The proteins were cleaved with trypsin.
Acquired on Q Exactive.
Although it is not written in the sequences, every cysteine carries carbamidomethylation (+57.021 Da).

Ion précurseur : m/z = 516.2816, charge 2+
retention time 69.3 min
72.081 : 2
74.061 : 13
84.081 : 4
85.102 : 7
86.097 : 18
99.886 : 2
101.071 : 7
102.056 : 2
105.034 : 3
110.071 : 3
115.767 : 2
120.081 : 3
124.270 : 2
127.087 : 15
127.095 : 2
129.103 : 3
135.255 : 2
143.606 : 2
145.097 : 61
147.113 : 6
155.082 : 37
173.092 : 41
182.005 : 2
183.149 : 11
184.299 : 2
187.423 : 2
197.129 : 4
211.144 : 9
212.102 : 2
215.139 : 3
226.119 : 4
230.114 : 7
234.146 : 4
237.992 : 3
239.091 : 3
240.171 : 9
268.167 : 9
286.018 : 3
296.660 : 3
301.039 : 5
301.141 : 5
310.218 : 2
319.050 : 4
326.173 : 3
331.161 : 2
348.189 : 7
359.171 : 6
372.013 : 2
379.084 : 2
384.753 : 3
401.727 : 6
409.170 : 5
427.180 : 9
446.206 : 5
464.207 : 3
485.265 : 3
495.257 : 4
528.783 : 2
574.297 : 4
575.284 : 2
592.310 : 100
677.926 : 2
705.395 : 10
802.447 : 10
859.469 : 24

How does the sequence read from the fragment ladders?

The neutral mass of the precursor (m/z 516.2816, 2+) is 1030.549 Da.

From the C-terminus, the y series, with water plus one proton (19.018) as its origin:
y1 147.113: +128.095 = K
y2 234.146: +87.033 = S
y3 348.189: +114.043 = N
y4 495.257: +147.068 = F
y5 592.310: +97.053 = P
y6 705.395: +113.085 = L/I
y7 802.447: +97.052 = P
y8 859.469: +57.022 = G
From the end of the y ladder to the whole peptide (MH+): 172.09 = tentatively A + T, order unknown

Start at 1.007 (a proton) and follow the b series from the N-terminus:
b2 173.092: +172.085 = tentatively A + T, order unknown
b3 230.114: +57.022 = G

The steps fix [gap 172.085]GPLPFNSK, where a mass stands for residues that they leave open. L = Leu or Ile.

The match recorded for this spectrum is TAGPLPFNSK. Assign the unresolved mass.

TA weighs 172.085, for the gap of 172.085.
The whole peptide comes to 1030.545 Da, against 1030.549 measured.

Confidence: 99%
Ion assignments:
ion	m/z
a1	74.061
K-NH3 immonium	84.081
L/I immonium	86.097
F immonium	120.081
y1-H2O	129.103
a2	145.097
y1	147.113
b2-H2O	155.082
b2	173.092
PL-CO internal	183.149
PL internal	211.144
b3-H2O	212.102
AGP internal	226.119
b3	230.114
y2	234.146
GPL internal	268.167
y5^2+	296.660
y3-NH3	331.161
y3	348.189
PFN internal	359.171
y7^2+	401.727
PFNS internal	446.206
y4	495.257
y5-H2O	574.297
y5-NH3	575.284
y5	592.310
y6	705.395
y7	802.447
y8	859.469